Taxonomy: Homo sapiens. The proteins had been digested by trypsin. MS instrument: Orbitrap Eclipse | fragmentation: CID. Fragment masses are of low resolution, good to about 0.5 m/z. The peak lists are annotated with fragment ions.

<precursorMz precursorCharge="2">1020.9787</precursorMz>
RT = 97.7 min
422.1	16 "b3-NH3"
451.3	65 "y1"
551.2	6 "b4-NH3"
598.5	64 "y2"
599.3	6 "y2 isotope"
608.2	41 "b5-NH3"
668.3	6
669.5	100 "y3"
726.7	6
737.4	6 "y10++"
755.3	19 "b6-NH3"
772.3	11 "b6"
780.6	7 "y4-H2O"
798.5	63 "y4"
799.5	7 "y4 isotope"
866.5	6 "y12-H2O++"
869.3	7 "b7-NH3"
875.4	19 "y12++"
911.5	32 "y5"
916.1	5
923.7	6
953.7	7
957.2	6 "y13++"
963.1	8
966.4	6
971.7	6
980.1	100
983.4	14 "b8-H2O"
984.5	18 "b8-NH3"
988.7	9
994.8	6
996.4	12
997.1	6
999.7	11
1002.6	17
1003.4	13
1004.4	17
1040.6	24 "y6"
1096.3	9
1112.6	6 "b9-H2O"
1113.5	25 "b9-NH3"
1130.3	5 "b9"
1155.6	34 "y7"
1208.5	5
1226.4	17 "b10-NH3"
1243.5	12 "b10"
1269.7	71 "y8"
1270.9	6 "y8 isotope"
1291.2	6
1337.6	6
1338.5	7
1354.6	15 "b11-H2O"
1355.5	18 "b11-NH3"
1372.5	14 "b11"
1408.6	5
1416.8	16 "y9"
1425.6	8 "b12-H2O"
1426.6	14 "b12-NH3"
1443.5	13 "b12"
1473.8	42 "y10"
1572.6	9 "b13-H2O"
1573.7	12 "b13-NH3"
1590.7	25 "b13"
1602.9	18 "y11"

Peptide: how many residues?
The peptide has 14 residues.

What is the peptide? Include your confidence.
QYM(+15.99)EGFNDELEAFK(+304.21) - near certain